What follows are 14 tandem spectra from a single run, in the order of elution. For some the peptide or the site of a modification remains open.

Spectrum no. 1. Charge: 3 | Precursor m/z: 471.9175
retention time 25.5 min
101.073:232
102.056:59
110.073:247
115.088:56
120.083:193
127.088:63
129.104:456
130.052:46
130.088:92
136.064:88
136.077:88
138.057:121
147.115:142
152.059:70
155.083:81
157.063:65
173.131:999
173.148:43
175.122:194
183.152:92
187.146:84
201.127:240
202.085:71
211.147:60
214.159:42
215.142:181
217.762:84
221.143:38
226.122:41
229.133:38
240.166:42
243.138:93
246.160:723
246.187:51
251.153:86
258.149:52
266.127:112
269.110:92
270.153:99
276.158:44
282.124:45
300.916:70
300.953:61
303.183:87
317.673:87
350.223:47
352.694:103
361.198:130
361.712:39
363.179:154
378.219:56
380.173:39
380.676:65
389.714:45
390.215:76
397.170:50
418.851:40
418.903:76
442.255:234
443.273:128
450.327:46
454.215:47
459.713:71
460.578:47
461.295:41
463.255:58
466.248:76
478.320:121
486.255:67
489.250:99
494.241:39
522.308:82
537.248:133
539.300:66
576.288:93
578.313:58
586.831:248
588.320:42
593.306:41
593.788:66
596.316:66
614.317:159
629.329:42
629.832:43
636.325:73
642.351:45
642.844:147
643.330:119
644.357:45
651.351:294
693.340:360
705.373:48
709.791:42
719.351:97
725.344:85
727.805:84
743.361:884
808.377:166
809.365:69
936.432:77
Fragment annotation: [(101.073, "imm Q"), (110.073, "imm H"), (120.083, "imm F"), (175.122, "y1"), (211.147, "b2-NH3"), (229.133, "y2-NH3"), (246.160, "y2"), (350.223, "int VIH"), (352.694, "b6-NH3++"), (389.714, "b7++"), (450.327, "a4"), (459.713, "y8-H2O++"), (461.295, "b4-NH3"), (463.255, "b8++"), (466.248, "parent-NH3+++"), (478.320, "b4"), (489.250, "y4"), (494.241, "int IHQN[Deamidated]"), (537.248, "y9++"), (576.288, "b10-NH3++"), (593.788, "y10++"), (636.325, "y5"), (643.330, "y11++"), (693.340, "y6"), (808.377, "y7"), (936.432, "y8")]
Hits:
1. KVIHQN[Deamidated]GFQDAR (very strong, 99%)
Precursor error: +10.3 ppm

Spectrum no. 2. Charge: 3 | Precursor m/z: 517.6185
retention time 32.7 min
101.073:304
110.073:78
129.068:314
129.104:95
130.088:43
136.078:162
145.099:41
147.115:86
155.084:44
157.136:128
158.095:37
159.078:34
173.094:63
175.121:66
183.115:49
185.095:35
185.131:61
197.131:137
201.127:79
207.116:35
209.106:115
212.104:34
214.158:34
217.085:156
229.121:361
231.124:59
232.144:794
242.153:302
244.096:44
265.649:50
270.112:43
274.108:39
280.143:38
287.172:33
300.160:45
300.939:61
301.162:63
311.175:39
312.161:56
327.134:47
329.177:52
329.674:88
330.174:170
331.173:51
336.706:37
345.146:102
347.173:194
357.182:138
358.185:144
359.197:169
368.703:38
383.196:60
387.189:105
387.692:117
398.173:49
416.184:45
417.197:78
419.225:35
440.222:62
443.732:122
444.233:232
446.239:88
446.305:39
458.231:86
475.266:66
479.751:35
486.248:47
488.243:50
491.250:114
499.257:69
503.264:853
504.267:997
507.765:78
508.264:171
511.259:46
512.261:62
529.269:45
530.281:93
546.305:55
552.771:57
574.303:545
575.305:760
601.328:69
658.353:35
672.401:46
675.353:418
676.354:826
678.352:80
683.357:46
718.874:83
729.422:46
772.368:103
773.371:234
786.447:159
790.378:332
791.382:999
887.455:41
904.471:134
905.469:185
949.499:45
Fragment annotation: [(110.073, "imm H"), (129.104, "y1-H2O"), (130.088, "y1-NH3"), (136.078, "imm Y"), (147.115, "y1"), (157.136, "a2"), (185.131, "b2"), (265.649, "b5++"), (301.162, "b6++"), (336.706, "y6++"), (446.305, "y4"), (475.266, "y9++"), (488.243, "b10++"), (530.281, "b5"), (552.771, "b11++"), (601.328, "b6"), (672.401, "y6"), (683.357, "y13++"), (718.874, "y14++"), (729.422, "y7"), (786.447, "y8"), (949.499, "y9")]
Hits:
1. IAHAHAYGGPELSVK with an M+1 precursor (strong, 90%)

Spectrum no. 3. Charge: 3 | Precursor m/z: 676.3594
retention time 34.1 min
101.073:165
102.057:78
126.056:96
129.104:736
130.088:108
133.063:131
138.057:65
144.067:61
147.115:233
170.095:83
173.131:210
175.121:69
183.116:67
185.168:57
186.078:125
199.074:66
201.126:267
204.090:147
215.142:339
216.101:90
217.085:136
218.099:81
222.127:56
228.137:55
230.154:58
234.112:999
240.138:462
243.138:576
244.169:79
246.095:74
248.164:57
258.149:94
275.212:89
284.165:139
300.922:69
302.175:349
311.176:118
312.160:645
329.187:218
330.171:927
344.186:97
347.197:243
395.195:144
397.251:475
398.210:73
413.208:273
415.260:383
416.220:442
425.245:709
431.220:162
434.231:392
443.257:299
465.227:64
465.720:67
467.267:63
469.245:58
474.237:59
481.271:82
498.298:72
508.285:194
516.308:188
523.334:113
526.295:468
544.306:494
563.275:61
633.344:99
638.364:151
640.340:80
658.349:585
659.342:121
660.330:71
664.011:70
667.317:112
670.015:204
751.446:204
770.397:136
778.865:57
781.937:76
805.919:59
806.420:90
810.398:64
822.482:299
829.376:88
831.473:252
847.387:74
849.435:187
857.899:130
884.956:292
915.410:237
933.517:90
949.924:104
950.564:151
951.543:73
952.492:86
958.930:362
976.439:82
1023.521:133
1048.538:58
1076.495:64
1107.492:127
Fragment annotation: [(101.073, "imm Q"), (102.057, "a1"), (129.104, "y1-H2O"), (130.088, "y1-NH3"), (147.115, "y1"), (216.101, "int ASG"), (230.154, "a2"), (240.138, "b2-H2O"), (258.149, "b2"), (275.212, "y2"), (311.176, "b3-H2O"), (312.160, "b3-NH3"), (329.187, "b3"), (398.210, "b4-H2O"), (416.220, "b4"), (465.720, "b10-H2O++"), (467.267, "y8-NH3++"), (469.245, "b5-H2O"), (523.334, "y4"), (638.364, "y5"), (670.015, "parent-H2O+++"), (751.446, "y6"), (770.397, "y14++"), (805.919, "y15++"), (806.420, "y15++ 13C"), (822.482, "y7"), (829.376, "b9-H2O"), (847.387, "b9"), (849.435, "y16++"), (884.956, "y17++"), (933.517, "y8-NH3"), (1076.495, "b11")]
Hits:
1. EKASASGTDTQQALDFTKK with an M+1 precursor (strong, 90%)

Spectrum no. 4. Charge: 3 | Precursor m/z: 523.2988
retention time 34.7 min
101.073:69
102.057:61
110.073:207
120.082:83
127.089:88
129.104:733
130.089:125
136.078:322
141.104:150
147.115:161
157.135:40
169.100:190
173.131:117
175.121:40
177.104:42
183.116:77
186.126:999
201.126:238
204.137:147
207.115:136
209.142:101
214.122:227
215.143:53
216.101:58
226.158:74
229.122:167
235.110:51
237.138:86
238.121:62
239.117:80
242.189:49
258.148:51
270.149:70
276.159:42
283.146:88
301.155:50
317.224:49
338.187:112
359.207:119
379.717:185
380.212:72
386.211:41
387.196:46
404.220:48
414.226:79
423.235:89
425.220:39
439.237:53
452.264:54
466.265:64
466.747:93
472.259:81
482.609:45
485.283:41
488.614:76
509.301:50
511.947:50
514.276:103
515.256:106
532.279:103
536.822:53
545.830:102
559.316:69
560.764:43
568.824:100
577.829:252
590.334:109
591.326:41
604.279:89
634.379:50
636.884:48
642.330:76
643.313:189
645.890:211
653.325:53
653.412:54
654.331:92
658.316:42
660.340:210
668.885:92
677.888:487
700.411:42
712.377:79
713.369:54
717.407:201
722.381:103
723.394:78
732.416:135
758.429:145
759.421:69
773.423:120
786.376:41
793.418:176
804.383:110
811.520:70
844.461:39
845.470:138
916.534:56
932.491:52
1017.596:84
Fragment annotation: [(110.073, "imm H"), (129.104, "y1-H2O"), (130.089, "y1-NH3"), (147.115, "y1"), (186.126, "a2"), (204.137, "y2"), (214.122, "b2"), (283.146, "b3-H2O"), (301.155, "b3"), (317.224, "y3"), (338.187, "int SIH"), (359.207, "y7++"), (439.237, "int SIHT"), (452.264, "y13+++"), (466.265, "b9-NH3++"), (485.283, "y14+++"), (509.301, "y10++"), (514.276, "int PGM[Oxidation]VI"), (545.830, "y11-CH4SO++"), (568.824, "y11-H2O++"), (577.829, "y11++"), (634.379, "y12++"), (645.890, "y13-CH4SO++"), (653.412, "y7-CH4SO"), (668.885, "y13-H2O++"), (677.888, "y13++"), (717.407, "y7"), (723.394, "b7"), (916.534, "y9"), (1017.596, "y10")]
Hits:
1. NVSIHTAKPGM[Oxidation]VIGK (moderate, 70%)
2. NVSIHTAKP[Oxidation]GMVIGK (very weak, 25%)
The peaks do not settle the modification site.

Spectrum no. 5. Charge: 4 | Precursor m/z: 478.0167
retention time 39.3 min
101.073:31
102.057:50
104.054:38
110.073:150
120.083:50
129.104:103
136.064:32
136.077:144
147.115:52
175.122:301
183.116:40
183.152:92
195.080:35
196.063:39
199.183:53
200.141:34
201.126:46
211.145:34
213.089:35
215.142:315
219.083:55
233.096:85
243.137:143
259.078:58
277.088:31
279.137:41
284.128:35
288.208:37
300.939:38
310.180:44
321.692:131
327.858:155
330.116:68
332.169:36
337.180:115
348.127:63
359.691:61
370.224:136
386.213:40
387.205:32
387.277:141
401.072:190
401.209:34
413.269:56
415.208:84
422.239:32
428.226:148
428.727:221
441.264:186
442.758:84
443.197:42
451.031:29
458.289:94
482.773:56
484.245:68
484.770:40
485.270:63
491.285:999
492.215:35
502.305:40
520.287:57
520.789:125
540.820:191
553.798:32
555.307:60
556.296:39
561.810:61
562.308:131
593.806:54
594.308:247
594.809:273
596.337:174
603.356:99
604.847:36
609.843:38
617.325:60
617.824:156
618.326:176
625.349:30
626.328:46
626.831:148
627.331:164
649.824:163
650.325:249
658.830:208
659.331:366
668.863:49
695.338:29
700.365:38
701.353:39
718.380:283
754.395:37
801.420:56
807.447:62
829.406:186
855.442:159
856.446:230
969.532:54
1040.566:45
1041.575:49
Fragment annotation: [(102.057, "imm E"), (120.083, "b2-NH3++"), (136.077, "imm Y"), (175.122, "y1"), (321.692, "y5++"), (327.858, "y8+++"), (359.691, "b7++"), (370.224, "b4"), (386.213, "y6++"), (387.205, "y3"), (413.269, "a5"), (415.208, "b8++"), (441.264, "b5"), (442.758, "y7++"), (482.773, "y8-NH3++"), (491.285, "y8++"), (540.820, "y9++"), (555.307, "b6"), (596.337, "y10++"), (625.349, "y5-NH3"), (668.863, "y11-H2O++"), (700.365, "b7-H2O"), (701.353, "b7-NH3"), (718.380, "b7"), (754.395, "y6-NH3"), (829.406, "b8")]
Hits:
1. RVGGANYQ[Ammonia-loss]VPIEVRPDR (moderate, 75%)

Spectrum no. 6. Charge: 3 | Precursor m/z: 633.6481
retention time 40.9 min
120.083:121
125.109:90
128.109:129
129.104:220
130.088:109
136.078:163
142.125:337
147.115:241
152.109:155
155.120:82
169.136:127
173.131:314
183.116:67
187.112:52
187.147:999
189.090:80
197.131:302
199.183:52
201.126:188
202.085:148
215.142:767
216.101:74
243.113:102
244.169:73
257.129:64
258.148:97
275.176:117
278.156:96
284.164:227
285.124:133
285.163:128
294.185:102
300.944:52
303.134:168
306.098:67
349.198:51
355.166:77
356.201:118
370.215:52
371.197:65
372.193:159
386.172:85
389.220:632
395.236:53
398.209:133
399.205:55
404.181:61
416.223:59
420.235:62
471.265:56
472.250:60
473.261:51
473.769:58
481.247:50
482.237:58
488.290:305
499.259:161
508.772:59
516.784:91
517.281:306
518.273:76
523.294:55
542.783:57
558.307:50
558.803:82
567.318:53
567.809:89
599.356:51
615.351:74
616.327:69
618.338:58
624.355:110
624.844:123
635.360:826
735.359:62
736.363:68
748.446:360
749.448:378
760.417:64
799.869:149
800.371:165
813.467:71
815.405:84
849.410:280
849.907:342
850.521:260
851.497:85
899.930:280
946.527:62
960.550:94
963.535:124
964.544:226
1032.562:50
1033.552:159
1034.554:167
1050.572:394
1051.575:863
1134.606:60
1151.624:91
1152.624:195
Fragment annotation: [(120.083, "imm F"), (129.104, "y1-H2O"), (130.088, "y1-NH3"), (136.078, "imm Y"), (147.115, "y1"), (173.131, "a2"), (183.116, "b2-H2O"), (201.126, "b2"), (294.185, "y2"), (395.236, "y3"), (523.294, "y4"), (799.869, "y12++"), (800.371, "y12++ 13C"), (815.405, "y6"), (849.410, "y13++"), (849.907, "y13++ 13C"), (899.930, "y14++")]
Hits:
1. VTVYRDGYEYEQTFK with an M+1 precursor (strong, 90%)

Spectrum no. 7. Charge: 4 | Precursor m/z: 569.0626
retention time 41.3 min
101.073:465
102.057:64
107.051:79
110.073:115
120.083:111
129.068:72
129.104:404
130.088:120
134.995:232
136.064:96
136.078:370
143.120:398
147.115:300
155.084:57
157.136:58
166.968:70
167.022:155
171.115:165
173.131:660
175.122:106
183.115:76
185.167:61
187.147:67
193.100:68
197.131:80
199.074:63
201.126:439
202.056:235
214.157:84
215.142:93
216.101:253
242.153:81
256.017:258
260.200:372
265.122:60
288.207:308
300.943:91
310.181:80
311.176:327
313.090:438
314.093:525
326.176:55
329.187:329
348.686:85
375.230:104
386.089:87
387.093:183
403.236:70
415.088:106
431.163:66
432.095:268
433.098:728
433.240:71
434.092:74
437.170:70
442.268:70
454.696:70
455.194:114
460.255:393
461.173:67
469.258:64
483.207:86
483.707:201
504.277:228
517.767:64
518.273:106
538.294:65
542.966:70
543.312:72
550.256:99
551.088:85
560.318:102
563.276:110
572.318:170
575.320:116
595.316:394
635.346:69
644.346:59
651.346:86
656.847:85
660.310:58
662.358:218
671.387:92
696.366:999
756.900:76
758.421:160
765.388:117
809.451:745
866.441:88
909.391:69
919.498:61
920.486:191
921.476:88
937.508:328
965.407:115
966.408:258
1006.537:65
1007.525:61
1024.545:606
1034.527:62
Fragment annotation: [(101.073, "imm Q"), (102.057, "imm E"), (173.131, "a2"), (175.122, "y1"), (183.115, "b2-H2O"), (201.126, "b2"), (288.207, "y2"), (403.236, "y3"), (504.277, "y4"), (575.320, "y5"), (644.346, "y6-H2O"), (662.358, "y6"), (756.900, "b14++")]
Hits:
1. TVIM[Oxidation]N[Deamidated]GRKPLQGAEVSATDLR (moderate, 65%)

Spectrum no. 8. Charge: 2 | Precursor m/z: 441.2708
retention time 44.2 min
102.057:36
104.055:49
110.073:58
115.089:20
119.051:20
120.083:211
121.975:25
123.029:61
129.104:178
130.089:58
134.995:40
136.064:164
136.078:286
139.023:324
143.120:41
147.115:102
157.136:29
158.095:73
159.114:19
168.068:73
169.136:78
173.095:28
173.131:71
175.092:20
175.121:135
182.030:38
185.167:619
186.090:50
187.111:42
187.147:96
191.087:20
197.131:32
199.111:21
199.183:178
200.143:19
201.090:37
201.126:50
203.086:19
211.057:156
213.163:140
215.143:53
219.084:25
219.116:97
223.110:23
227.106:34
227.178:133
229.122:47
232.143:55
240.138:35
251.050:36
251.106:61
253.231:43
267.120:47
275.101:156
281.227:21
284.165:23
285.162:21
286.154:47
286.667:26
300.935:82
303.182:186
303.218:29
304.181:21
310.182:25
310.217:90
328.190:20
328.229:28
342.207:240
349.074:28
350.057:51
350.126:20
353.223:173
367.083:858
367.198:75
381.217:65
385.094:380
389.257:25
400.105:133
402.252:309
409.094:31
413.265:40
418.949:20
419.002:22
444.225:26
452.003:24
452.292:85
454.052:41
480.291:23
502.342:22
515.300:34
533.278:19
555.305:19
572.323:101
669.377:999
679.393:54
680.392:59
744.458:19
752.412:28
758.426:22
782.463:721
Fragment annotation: [(158.095, "y1-NH3"), (175.121, "y1"), (185.167, "a2"), (213.163, "b2"), (232.143, "y2"), (286.154, "y3-NH3"), (303.182, "y3"), (310.182, "b3"), (381.217, "int LD[Dehydrated]GL"), (402.252, "y4"), (452.292, "a5"), (480.291, "b5"), (669.377, "y7"), (782.463, "y8")]
Hits:
1. VLD[Dehydrated]GLVAGR (strong, 85%)
Precursor error: +15.9 ppm

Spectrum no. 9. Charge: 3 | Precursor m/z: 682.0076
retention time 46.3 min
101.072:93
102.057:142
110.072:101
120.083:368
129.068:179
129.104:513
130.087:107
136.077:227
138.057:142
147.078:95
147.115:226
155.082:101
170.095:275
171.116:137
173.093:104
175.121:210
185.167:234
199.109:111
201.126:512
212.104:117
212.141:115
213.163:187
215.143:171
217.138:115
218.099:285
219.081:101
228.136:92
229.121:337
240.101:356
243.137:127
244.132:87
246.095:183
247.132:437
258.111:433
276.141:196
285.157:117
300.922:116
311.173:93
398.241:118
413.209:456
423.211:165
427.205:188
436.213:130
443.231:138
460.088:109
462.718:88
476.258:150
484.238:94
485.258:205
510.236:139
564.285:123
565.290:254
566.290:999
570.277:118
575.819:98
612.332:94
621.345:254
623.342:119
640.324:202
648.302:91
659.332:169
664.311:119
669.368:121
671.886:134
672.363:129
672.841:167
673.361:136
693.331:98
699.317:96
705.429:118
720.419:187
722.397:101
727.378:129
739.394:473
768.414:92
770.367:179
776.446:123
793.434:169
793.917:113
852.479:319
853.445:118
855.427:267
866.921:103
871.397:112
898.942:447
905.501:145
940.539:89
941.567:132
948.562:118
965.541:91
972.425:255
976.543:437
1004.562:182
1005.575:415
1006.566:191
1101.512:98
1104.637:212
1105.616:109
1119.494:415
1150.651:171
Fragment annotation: [(102.057, "imm E"), (120.083, "imm F"), (212.104, "b3++"), (212.141, "b2-CH4SO"), (229.121, "y2-H2O"), (247.132, "y2"), (276.141, "b2"), (423.211, "b3"), (427.205, "b7-H2O++"), (436.213, "b7++"), (462.718, "b8-H2O++"), (570.277, "b4"), (648.302, "b12-H2O++"), (659.332, "y6"), (664.311, "y14-NH3++"), (672.841, "y14++"), (699.317, "b5"), (770.367, "b6"), (871.397, "b7"), (898.942, "b17++")]
Hits:
1. M[Oxidation]KFFEATAGADKAPTVDLD with an M+1 precursor (moderate, 65%)

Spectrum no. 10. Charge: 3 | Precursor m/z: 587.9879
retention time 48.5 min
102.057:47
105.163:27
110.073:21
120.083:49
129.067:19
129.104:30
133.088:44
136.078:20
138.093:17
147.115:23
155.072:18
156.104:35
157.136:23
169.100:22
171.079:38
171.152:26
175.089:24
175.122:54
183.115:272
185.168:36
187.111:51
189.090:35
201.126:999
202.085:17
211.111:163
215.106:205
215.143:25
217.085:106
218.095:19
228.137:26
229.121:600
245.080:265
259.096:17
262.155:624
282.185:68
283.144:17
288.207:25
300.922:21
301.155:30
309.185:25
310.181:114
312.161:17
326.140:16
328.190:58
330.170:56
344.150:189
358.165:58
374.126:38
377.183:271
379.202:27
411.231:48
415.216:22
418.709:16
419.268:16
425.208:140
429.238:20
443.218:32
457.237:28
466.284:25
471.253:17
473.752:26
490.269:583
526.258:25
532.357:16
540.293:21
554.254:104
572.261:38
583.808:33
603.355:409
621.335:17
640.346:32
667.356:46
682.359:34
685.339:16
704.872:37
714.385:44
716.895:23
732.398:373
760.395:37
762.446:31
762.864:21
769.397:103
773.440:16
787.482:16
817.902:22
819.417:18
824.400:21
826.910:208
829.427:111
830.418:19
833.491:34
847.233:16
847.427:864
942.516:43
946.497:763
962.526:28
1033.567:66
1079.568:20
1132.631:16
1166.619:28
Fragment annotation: [(102.057, "imm E"), (129.104, "y1-H2O"), (147.115, "y1"), (189.090, "a2"), (217.085, "b2"), (312.161, "b3-H2O"), (330.170, "b3"), (411.231, "b4-H2O"), (419.268, "y3"), (429.238, "b4"), (526.258, "b5-NH3"), (532.357, "y4"), (667.356, "y12++"), (716.895, "y13++"), (762.446, "y6"), (773.440, "y14++"), (833.491, "y7"), (962.526, "y8"), (1033.567, "y9"), (1132.631, "y10")]
Hits:
1. TDLVNSVAEATELSK[Carbamidomethyl]K (moderate, 70%)

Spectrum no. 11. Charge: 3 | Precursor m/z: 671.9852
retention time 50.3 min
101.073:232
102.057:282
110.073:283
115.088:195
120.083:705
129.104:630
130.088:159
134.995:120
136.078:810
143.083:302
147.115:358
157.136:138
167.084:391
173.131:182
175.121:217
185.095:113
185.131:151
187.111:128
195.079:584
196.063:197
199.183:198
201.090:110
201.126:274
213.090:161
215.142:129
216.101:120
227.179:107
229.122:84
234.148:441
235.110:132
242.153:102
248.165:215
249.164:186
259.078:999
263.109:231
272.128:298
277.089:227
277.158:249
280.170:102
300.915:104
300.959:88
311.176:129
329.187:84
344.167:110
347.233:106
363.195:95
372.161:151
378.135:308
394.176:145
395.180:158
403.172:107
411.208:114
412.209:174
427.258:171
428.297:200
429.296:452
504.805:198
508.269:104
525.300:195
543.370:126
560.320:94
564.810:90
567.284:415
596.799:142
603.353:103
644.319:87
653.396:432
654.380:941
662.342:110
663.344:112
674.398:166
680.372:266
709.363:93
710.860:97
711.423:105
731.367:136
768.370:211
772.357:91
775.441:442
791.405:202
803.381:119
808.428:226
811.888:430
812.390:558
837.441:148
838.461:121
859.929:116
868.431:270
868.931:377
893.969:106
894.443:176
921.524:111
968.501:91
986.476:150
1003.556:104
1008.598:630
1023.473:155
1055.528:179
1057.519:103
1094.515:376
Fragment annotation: [(101.073, "imm Q"), (102.057, "a1"), (110.073, "imm H"), (120.083, "imm F"), (129.104, "y1-H2O"), (130.088, "y1-NH3"), (147.115, "y1"), (213.090, "b2-CH4SO"), (234.148, "y2"), (259.078, "b2-H2O"), (277.089, "b2"), (347.233, "y3"), (372.161, "b3-H2O"), (596.799, "y10++"), (710.860, "y12++"), (768.370, "y13++"), (803.381, "y14-NH3++"), (811.888, "y14++"), (812.390, "y14++ 13C"), (868.431, "y15++"), (868.931, "y15++ 13C"), (968.501, "y8"), (1055.528, "y9")]
Hits:
1. EM[Oxidation]LSDVEHSMTQNFISK with an M+2 precursor (very strong, 99%)

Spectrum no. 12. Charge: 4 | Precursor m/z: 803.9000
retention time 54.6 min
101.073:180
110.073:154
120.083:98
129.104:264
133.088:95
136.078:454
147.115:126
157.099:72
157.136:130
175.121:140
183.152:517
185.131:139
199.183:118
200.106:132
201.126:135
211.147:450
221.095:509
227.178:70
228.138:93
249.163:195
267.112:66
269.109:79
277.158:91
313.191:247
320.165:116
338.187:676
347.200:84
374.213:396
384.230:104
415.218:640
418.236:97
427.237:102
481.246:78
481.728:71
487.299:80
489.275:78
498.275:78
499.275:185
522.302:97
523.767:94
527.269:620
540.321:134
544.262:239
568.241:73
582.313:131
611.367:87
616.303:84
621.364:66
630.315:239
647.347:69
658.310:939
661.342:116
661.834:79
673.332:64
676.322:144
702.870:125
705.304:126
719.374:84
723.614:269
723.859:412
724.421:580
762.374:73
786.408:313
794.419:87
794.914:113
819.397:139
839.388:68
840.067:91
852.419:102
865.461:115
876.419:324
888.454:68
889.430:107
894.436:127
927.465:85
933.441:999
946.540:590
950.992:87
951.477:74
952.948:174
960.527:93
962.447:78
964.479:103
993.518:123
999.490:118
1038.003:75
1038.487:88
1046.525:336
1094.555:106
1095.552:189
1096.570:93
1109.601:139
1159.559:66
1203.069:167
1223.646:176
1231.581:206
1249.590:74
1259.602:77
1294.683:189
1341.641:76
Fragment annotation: [(110.073, "imm H"), (136.078, "imm Y"), (175.121, "y1"), (221.095, "b2"), (320.165, "b3"), (338.187, "y2"), (481.728, "y8++"), (568.241, "y4"), (673.332, "y18+++"), (705.304, "y5"), (839.388, "y14++"), (840.067, "y23+++"), (894.436, "y24+++"), (952.948, "y17++"), (962.447, "y8"), (964.479, "y26+++"), (1038.003, "y19++"), (1203.069, "y22++"), (1259.602, "y23++")]
Hits:
1. YGVPLYISENGLGAVDKVEEDGSIHDDYR with an M+2 precursor (strong, 90%)

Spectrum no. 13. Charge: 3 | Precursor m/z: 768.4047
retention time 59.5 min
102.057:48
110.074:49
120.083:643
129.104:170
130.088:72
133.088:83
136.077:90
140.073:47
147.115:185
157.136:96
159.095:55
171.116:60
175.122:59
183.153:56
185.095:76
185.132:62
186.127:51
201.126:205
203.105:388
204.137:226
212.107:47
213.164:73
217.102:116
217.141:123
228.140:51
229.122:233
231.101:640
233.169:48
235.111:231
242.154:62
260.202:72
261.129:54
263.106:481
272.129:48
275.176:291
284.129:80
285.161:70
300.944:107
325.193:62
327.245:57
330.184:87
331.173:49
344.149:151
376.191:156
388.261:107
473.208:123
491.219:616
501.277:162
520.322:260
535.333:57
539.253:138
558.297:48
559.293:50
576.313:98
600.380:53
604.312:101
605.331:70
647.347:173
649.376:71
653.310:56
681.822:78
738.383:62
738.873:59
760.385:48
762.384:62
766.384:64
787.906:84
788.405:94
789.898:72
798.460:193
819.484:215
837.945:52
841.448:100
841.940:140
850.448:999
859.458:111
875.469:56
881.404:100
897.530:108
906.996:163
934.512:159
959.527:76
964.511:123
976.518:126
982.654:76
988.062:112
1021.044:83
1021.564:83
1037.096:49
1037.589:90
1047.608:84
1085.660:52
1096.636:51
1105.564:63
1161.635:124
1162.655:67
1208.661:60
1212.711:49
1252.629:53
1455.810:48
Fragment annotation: [(102.057, "imm E"), (120.083, "imm F"), (129.104, "y1-H2O"), (130.088, "y1-NH3"), (147.115, "y1"), (157.136, "int LA-CO"), (171.116, "int GL"), (185.095, "int PS"), (185.132, "int LA"), (186.127, "y2-H2O"), (201.126, "int DI-CO"), (204.137, "y2"), (228.140, "int NL"), (229.122, "int DI"), (235.111, "a2"), (242.154, "int LAG"), (263.106, "b2"), (275.176, "y3"), (285.161, "int GLN"), (325.193, "y6++"), (344.149, "int DID"), (376.191, "b3"), (388.261, "y4"), (473.208, "b4-H2O"), (491.219, "b4"), (535.333, "y5"), (539.253, "int PSD[Dehydrated]EK"), (576.313, "a5"), (604.312, "b5"), (649.376, "y6"), (819.484, "y8"), (841.448, "y16-H2O++"), (841.940, "y16-NH3++"), (850.448, "y16++"), (906.996, "y17++"), (934.512, "y9"), (964.511, "y18++"), (1021.044, "y19++"), (1047.608, "y10"), (1161.635, "y11")]
Hits:
1. FDIDIPSD[Dehydrated]EKNLDGLNFLAGK (weak, 40%)
2. FDIDIPS[Dehydrated]DEKNLDGLNFLAGK (very weak, 30%)
3. FDIDIPSDE[Dehydrated]KNLDGLNFLAGK (very weak, 20%)
The peaks do not settle the modification site.

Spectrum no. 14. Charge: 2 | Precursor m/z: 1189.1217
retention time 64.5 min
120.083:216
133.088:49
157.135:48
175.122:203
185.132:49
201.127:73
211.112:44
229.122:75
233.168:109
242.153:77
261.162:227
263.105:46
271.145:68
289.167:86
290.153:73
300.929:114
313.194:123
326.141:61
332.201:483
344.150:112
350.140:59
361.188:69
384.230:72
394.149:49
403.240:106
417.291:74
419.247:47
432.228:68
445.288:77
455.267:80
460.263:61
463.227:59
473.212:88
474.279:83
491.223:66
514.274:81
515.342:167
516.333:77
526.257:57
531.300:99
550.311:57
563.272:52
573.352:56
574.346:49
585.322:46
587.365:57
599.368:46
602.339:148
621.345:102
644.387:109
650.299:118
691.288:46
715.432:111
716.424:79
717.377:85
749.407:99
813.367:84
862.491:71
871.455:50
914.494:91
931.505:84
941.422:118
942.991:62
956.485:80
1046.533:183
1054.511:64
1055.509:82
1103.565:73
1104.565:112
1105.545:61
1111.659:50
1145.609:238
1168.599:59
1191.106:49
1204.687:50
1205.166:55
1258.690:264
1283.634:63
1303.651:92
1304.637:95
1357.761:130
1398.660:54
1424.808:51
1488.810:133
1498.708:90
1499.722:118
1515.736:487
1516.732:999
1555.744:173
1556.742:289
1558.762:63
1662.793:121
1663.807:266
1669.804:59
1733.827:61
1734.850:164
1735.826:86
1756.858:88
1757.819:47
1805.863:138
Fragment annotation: [(120.083, "imm F"), (175.122, "y1"), (233.168, "a2"), (261.162, "b2"), (271.145, "int QAA"), (289.167, "y2"), (290.153, "int AAF"), (313.194, "int AIQ"), (332.201, "b3"), (384.230, "int AIQA"), (417.291, "a4"), (445.288, "b4"), (515.342, "y4"), (573.352, "b5"), (644.387, "b6"), (715.432, "b7"), (862.491, "b8"), (956.485, "y9"), (1103.565, "y10"), (1145.609, "b11"), (1303.651, "y12"), (1498.708, "y14-NH3"), (1499.722, "y14-NH3 13C"), (1515.736, "y14"), (1662.793, "y15"), (1733.827, "y16")]
Hits:
1. FLAIQAAFPDAEFAN[Ammonia-loss]GTDLLNR (very weak, 35%)

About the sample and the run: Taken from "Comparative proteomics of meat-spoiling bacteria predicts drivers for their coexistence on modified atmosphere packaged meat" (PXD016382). Sample conditions: material: bacterial cells; medium: meat simulation medium; time: exponential growth phase. Peptides were produced with trypsin as the protease. MS instrument: Q Exactive HF-X | fragmentation: HCD.